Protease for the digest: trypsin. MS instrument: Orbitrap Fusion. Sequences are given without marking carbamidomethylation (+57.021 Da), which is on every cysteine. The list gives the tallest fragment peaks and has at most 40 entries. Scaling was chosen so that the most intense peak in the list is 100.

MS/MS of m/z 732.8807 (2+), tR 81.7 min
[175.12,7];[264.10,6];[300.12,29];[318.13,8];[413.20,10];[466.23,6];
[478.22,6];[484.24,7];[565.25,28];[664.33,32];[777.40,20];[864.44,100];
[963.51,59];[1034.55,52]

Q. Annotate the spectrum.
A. y1 +R (175.12) | y4 +SSE (478.22) | y5 +S (565.25) | y6 +V (664.33) | y7 +L (777.40) | y8 +S (864.44) | y9 +V (963.51) | y10 +A (1034.55) | b3 +EST (318.13) | b3-H2O (300.12) | b4-H2O (413.20) | b5-H2O (484.24)

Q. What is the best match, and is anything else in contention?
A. ESTLAVSLVSSSER
Estimated confidence: very strong

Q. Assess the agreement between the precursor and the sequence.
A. Using the theoretical m/z of 732.8807, one obtains an error of +0.1 ppm.